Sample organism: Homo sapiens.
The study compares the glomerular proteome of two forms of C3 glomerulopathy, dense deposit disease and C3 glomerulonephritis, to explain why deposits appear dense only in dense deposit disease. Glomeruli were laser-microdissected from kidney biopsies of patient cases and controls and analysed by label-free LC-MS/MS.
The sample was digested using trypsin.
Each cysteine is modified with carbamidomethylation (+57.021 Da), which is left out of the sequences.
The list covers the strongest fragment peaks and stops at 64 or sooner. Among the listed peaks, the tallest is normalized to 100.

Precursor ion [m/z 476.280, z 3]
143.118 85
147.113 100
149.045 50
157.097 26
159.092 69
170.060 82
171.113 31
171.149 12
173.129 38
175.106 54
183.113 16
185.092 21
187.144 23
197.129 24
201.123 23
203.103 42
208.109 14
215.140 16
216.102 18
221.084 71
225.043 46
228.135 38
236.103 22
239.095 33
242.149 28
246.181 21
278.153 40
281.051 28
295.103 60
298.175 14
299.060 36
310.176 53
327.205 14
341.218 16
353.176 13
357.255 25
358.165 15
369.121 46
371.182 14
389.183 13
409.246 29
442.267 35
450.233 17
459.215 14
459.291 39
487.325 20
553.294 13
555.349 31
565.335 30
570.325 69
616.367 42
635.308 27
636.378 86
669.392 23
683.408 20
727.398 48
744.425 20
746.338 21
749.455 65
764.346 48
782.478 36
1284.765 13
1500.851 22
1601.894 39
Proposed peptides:
  K(+14.02)VEAQLQELQVK, probability 0.90
Modified residues: methylation on K1; Share of listed intensity explained: 18%; Cleavages seen: 7 of 11; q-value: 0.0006; Protein's organism: Homo sapiens; Measured neutral mass: 1425.818 Da; Order not shown by the fragments: K1-A4, L9-Q10
Fragment annotation:
mz,ion
147.113,y1
246.181,y2
442.267,b4
487.325,y4
553.294,b5-NH3
570.325,b5
616.367,y5
683.408,b6
727.398,y6-NH3
744.425,y6